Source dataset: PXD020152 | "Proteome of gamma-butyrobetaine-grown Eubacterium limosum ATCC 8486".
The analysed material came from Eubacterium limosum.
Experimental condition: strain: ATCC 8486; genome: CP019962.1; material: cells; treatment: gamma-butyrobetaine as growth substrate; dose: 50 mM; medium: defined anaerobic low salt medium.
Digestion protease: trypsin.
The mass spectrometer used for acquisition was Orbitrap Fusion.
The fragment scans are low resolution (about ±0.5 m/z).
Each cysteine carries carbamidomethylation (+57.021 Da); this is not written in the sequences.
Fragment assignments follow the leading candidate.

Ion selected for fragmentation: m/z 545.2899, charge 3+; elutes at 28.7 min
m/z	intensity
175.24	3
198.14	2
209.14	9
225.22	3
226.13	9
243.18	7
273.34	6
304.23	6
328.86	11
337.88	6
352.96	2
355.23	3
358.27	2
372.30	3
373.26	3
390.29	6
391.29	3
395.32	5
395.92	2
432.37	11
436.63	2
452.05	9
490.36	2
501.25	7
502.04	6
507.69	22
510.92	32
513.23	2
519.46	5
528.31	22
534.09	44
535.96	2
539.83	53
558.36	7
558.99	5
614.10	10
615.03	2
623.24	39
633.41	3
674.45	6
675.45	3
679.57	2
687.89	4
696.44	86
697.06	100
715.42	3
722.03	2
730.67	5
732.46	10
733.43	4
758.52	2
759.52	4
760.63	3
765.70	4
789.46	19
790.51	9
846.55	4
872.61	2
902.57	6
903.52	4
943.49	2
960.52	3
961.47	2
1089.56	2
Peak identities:
| m/z | ion |
|---|---|
| 175.24 | y1 |
| 304.23 | y2 |
| 432.37 | y3 |
| 674.45 | y5 |
| 789.46 | y6 |
| 395.32 | y6²⁺ |
| 902.57 | y7 |
| 452.05 | y7²⁺ |
| 558.36 | y9²⁺ |
| 623.24 | y10²⁺ |
| 696.44 | y11²⁺ |
| 507.69 | y12³⁺ |
| 243.18 | b2 |
| 390.29 | b3 |
| 519.46 | b4 |
| 633.41 | b5 |
| 732.46 | b6 |
| 960.52 | b8 |
| 1089.56 | b9 |
| 730.67 | b12²⁺ |
| 528.31 | y4-NH3 |
| 614.10 | y10-H2O²⁺ |
| 225.22 | b2-H2O |
| 226.13 | b2-NH3 |
| 372.30 | b3-H2O |
| 373.26 | b3-NH3 |
| 715.42 | b6-NH3 |
| 943.49 | b8-NH3 |
| 328.86 | y8-H2O³⁺ or y5-H2O²⁺ |
| 675.45 | y5+i |
| 733.43 | b6+i |
| 790.51 | y6+i |
| 903.52 | y7+i |
| 961.47 | b8+i |
ID: NKFENVLDEIKER, probability 99%
PTMs: none
Elemental formula: C71H116N20O24
Theoretical neutral mass: 1632.8471 Da
Error: +0.4 ppm
Explained intensity: 52%
Cleavages seen: 12 of 12
Measured neutral mass: 1632.848 Da